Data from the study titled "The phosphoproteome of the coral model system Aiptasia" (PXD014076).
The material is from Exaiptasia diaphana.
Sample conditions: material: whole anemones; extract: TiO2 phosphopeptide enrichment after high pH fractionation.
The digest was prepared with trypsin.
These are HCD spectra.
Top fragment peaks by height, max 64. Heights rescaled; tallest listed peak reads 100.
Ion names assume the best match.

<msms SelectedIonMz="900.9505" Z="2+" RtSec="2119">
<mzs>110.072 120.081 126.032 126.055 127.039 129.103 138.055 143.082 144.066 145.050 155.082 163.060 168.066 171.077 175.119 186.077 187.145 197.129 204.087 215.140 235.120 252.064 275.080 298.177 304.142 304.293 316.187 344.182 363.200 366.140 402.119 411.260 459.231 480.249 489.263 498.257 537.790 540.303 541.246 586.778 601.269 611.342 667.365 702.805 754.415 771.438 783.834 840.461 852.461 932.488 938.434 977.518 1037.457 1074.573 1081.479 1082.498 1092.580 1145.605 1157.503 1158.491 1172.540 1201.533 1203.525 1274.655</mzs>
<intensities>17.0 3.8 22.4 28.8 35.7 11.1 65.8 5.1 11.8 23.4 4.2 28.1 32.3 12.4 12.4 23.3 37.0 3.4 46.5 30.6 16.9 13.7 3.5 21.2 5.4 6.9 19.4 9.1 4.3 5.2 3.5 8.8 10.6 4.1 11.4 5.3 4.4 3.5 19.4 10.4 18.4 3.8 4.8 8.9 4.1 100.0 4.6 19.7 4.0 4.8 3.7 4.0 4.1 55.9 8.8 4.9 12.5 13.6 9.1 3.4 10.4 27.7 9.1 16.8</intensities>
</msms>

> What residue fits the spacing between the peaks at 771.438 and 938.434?
The interval measures 166.996 and matches serine (S) with phosphorylation, residue mass 166.998.

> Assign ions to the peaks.
175.119 y1 +R; 363.200 y3 +ST; 771.438 y7; 938.434 y8 +S[+79.9663]; 1172.540 y10 +PH; 586.778 y10 2+; 215.140 b2 +TL; 316.187 b3 +T; 754.415 y7-NH3; 840.461 y8-H3PO4; 977.518 y9-H3PO4; 489.263 y9-H3PO4 2+; 1074.573 y10-H3PO4; 537.790 y10-H3PO4 2+; 1145.605 y11-H3PO4; 1274.655 y12-H3PO4; 197.129 b2-H2O; 298.177 b3-H2O; 411.260 b4-H2O; 540.303 b5-H2O; 611.342 b6-H2O; 932.488 b9-H3PO4; 187.145 a2; 235.120 internal PH; 344.182 internal TIE; 402.119 internal PHS[+79.9663]; 110.072 imm H

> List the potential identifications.
  TLTIEAPHS[+79.9663]PPTLSTR | 99%